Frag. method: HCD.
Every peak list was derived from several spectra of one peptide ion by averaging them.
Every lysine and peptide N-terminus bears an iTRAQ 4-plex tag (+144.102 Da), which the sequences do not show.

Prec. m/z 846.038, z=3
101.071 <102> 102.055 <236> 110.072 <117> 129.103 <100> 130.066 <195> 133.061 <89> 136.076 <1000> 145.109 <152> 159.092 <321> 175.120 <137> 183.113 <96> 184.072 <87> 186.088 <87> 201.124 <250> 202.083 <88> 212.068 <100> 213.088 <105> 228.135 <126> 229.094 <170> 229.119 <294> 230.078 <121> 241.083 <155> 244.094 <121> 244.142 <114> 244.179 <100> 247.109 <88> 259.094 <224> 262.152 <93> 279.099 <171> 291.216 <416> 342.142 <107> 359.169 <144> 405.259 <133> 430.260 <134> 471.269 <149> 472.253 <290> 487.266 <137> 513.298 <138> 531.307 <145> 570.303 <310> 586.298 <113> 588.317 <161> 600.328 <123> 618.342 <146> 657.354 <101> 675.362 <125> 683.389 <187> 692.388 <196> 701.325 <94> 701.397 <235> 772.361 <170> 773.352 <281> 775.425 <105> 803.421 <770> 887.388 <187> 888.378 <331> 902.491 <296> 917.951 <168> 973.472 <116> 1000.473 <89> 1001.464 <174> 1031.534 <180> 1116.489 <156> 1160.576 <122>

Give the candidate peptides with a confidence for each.
- VWTSGQVEEYDLDADDINS(ph)R | 99%

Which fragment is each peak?
imm. Y 136.076; b6 803.421; imm. W 159.092; b7 902.491; int(VE) 229.119; int(VE-CO) 201.124; imm. E 102.055; int(EE) 259.094; y8-H3PO4 887.388; b8 1031.534; int(YD) 279.099; y7-H3PO4 772.361; int(EE-H2O) 241.083; intact tag 145.109; y4-H3PO4 471.269; b4 618.342; b3 531.307; b3-H2O 513.298; y1 175.120; b2 430.260; int(QV) 228.135; b5 675.362; b4-H2O 600.328; b9 1160.576; y2-H3PO4 244.142; y5-H3PO4 586.298; a6 775.425; imm. Q 101.071; b5-H2O 657.354; b1 244.179; y6-H3PO4 701.325; y9-H3PO4 1000.473; int(GQ) 186.088

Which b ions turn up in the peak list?
b1, b2, b3, b4, b5, b6, b7, b8 and b9.

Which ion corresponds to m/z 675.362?
For m/z 675.362, the assignment is b5: the first 5 residues (VWTSG), charge 1+.

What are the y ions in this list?
y1.